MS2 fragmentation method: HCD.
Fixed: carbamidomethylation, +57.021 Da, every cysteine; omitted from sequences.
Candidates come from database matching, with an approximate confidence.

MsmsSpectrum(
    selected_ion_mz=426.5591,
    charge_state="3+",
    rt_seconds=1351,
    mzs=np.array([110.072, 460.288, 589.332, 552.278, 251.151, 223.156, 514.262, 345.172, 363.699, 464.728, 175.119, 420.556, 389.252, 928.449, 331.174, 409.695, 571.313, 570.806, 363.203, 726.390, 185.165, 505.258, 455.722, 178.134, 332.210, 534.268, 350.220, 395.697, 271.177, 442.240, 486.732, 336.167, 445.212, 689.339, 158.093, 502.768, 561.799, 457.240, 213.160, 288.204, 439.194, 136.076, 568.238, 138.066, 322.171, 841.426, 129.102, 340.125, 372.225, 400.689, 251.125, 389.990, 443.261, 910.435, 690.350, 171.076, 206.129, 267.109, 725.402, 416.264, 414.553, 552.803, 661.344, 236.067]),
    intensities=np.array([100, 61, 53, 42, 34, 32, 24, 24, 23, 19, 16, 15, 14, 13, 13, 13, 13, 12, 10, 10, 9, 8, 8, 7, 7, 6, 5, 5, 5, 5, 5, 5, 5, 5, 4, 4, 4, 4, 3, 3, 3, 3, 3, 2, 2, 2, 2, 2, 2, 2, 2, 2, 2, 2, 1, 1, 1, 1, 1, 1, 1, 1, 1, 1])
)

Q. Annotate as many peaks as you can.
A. 110.072 (Imm-H), 158.093 (y1-NH3), 175.119 (y1), 185.165 (LV-CO internal), 213.160 (LV internal), 223.156 (a2), 251.151 (b2), 267.109 (HE internal), 271.177 (y2-NH3), 288.204 (y2), 332.210 (b3-H2O), 336.167 (b6-H2O^2), 340.125 (SDH internal), 345.172 (b6^2), 350.220 (b3), 363.699 (y6^2), 372.225 (y3-NH3), 389.252 (y3), 400.689 (b7-H2O^2), 409.695 (b7^2), 420.556 (prec-H2O^3), 439.194 (VSDH internal), 443.261 (y4-NH3), 445.212 (b8^2), 455.722 (y8-H2O^2), 460.288 (y4), 464.728 (y8^2), 486.732 (b9-H2O^2), 505.258 (y9-H2O^2), 514.262 (y9^2), 534.268 (b5-H2O), 552.278 (b5), 561.799 (y10-H2O^2), 570.806 (y10^2), 571.313 (y10^2 iso1), 589.332 (y5), 661.344 (a6), 689.339 (b6), 726.390 (y6), 910.435 (y8-H2O), 928.449 (y8)

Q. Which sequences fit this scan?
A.
1. HLVSDHEATLR (99%)

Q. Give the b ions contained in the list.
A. b2, b3, b5, b6, b7 and b8.